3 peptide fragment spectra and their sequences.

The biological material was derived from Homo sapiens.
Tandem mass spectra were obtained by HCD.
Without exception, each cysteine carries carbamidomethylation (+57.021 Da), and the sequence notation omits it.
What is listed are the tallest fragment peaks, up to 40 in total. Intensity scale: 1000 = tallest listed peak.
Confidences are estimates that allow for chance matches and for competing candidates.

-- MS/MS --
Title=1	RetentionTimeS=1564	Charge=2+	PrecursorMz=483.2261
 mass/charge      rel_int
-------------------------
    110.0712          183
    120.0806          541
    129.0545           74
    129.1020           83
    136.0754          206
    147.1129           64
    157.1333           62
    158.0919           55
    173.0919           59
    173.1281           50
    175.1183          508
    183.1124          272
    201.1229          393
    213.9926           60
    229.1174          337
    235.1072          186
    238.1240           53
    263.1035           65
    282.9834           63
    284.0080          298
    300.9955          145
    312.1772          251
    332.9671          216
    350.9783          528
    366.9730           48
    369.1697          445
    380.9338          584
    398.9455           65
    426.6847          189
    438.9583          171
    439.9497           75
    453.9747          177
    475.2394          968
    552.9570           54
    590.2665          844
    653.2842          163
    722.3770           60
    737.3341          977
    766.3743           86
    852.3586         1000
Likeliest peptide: LDFN[+0.9840]YHR
Certainty: 0.99
From protein: Carboxypeptidase M (CPM, P14384)
Residues: 18-24
Species: Homo sapiens
Fragment matches: [(852.3586, "y6"), (737.3341, "y5"), (475.2394, "y3"), (590.2665, "y4"), (120.0806, "Imm-F"), (175.1183, "y1"), (369.1697, "y5^2"), (201.1229, "a2"), (229.1174, "b2"), (312.1772, "y2"), (136.0754, "Imm-Y"), (426.6847, "y6^2"), (235.1072, "internal-DF-28"), (110.0712, "Imm-H"), (263.1035, "internal-DF"), (158.0919, "y1-17")]

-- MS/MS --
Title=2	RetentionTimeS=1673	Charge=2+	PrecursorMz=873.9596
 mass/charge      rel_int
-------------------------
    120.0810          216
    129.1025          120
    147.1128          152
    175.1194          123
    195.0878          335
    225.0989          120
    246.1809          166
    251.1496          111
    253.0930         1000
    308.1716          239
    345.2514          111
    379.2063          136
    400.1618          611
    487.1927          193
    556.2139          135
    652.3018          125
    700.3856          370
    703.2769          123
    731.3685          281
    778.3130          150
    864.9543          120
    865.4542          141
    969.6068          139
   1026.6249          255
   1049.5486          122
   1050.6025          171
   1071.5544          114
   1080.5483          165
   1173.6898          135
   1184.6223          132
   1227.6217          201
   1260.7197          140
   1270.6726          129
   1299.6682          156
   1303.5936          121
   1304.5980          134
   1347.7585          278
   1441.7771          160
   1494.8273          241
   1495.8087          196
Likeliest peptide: DHFSSFGPISEVVVVK
Certainty: 0.99
From protein: RNA-binding protein 3 (RBM3, P98179)
Residues: 24-39
Species: Homo sapiens
Fragment matches: [(253.0930, "b2"), (400.1618, "b3"), (1347.7585, "y13"), (1026.6249, "y10"), (1494.8273, "y14"), (120.0810, "Imm-F"), (487.1927, "b4"), (246.1809, "y2"), (147.1128, "y1"), (778.3130, "b7"), (865.4542, "parent-17^2"), (1260.7197, "y12"), (969.6068, "y9"), (556.2139, "b5-18"), (1173.6898, "y11"), (1304.5980, "b12 M+1"), (652.3018, "b12^2"), (703.2769, "b6-18"), (1303.5936, "b12"), (864.9543, "parent-18^2"), (129.1025, "y1-18"), (225.0989, "a2"), (345.2514, "y3")]

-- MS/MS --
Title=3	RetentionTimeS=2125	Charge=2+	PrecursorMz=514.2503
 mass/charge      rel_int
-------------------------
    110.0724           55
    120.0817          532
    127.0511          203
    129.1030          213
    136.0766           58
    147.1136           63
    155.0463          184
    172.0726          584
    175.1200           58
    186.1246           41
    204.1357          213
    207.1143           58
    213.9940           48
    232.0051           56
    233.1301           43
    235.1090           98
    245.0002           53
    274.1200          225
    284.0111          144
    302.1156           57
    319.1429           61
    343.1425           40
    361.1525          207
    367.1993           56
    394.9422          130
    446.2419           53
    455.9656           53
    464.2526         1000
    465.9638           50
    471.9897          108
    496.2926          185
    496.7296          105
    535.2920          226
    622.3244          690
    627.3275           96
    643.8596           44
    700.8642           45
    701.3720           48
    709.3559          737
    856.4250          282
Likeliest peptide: GNFSSAPYGK
Certainty: 0.99
From protein: DNA polymerase epsilon subunit 2 (POLE2, P56282)
Residues: 323-332
Species: Homo sapiens
Fragment matches: [(464.2526, "y4"), (709.3559, "y7"), (622.3244, "y6"), (172.0726, "b2"), (120.0817, "Imm-F"), (856.4250, "y8"), (535.2920, "y5"), (129.1030, "y1-18"), (204.1357, "y2"), (155.0463, "b2-17"), (235.1090, "internal-FS"), (147.1136, "y1"), (319.1429, "b3"), (136.0766, "Imm-Y"), (207.1143, "internal-FS-28"), (302.1156, "b3-17"), (367.1993, "y3"), (446.2419, "y4-18"), (186.1246, "y2-18")]